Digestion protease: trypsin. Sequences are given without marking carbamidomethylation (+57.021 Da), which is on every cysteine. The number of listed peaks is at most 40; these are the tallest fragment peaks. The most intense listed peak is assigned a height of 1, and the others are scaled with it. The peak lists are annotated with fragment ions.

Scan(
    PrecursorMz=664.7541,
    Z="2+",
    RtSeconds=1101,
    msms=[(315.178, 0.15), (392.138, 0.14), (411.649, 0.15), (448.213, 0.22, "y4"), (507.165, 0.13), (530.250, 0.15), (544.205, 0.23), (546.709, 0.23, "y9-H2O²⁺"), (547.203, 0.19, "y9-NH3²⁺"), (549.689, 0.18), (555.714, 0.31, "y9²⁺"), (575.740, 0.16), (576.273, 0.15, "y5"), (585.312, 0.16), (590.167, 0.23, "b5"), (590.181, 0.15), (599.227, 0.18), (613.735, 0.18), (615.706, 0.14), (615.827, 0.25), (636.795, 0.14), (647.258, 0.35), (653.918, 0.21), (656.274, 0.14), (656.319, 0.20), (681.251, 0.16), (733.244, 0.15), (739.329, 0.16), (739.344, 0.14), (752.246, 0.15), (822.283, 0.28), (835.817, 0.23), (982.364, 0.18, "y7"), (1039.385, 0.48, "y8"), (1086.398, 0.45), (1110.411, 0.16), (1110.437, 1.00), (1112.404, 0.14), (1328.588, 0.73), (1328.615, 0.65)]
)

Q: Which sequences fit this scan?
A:
#1 SMAGY(+79.97)YQESGR - secure

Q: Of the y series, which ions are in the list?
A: y4, y5, y7, y8 and y9.